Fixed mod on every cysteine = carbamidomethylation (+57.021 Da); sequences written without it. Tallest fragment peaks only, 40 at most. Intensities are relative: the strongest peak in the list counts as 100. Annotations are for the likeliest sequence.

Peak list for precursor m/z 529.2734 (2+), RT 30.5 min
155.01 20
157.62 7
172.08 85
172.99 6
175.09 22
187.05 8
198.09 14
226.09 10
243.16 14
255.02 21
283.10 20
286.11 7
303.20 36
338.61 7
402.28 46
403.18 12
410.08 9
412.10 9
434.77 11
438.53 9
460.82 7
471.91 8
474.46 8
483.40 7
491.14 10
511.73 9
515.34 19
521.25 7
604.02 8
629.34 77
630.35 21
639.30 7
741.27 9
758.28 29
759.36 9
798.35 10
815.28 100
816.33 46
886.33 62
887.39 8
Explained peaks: b2-NH3 = 155.01, b2 = 172.08, y1 = 175.09, b3-NH3 = 226.09, b3 = 243.16, b4-NH3 = 283.10, y2-NH3 = 286.11, y2 = 303.20, y3 = 402.28, y3 13C = 403.18, b5-NH3 = 412.10, y8-H2O++ = 434.77, y4 = 515.34, y5 = 629.34, y5 13C = 630.35, b7-NH3 = 639.30, y6 = 758.28, y6 13C = 759.36, y7-NH3 = 798.35, y7 = 815.28, y7 13C = 816.33, y8 = 886.33, y8 13C = 887.39
Matches:
1) GNAGENLVQR (99%)
Molecular formula: C42H72N16O16
Cleavages seen: 8 of 9
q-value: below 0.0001
Protein match: Small ribosomal subunit protein uS4 (rpsD, D6GQZ3)
Residues: 98-107
Protein's organism: Filifactor alocis
Neutral mass: 1056.532 Da
Residues the ladder does not order: G1-N2

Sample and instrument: The material is from Filifactor alocis. The sample: material: cells; medium: fastidious anaerobe agar; time: 3 days; extract: tryptic digest (PreOmics iST). Protease for the digest: trypsin. The fragmentation method was HCD, and the measurements were made on Orbitrap Fusion. MS2 resolution: low (0.5 m/z tolerance).